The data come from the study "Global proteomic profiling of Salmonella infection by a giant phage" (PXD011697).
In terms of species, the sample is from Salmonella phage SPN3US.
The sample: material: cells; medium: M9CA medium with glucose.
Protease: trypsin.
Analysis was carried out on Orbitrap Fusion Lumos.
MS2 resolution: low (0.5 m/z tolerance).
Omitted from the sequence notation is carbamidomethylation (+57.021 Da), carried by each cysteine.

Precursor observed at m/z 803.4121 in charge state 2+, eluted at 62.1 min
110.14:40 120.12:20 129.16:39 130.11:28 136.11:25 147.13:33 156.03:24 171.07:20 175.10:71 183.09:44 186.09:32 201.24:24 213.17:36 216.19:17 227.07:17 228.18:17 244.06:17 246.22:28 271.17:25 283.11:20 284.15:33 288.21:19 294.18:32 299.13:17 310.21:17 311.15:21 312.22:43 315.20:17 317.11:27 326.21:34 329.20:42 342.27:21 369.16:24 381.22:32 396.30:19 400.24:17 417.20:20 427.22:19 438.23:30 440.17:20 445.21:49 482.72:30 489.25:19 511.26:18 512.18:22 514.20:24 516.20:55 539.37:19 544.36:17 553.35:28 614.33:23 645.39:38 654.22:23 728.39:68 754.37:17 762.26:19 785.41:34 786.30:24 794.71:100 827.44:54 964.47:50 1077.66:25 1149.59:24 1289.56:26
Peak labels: 794.71 [precursor-H2O^2], 175.10 [y1], 728.39 [y7], 827.44 [y8], 964.47 [y9], 329.20 [y3], 110.14 [imm. H], 645.39 [y12^2], 186.09 [b2], 482.72 [y9^2], 317.11 [b3], 1289.56 [y12], 1077.66 [y10], 514.20 [y5], 614.33 [a6], 512.18 [b5-NH3], 311.15 [y3-H2O], 539.37 [y10^2], 396.30 [b4-H2O], 762.26 [b7-NH3], 511.26 [b5-H2O], 299.13 [b3-H2O], 400.24 [y4]
Rank 1: QGMPDLHVTLNAPGR, probability 0.99
Elemental formula: C68H112N22O21S; Calculated monoisotopic mass: 1604.8093 Da; Explained intensity: 43%; Bonds covered: 10 of 14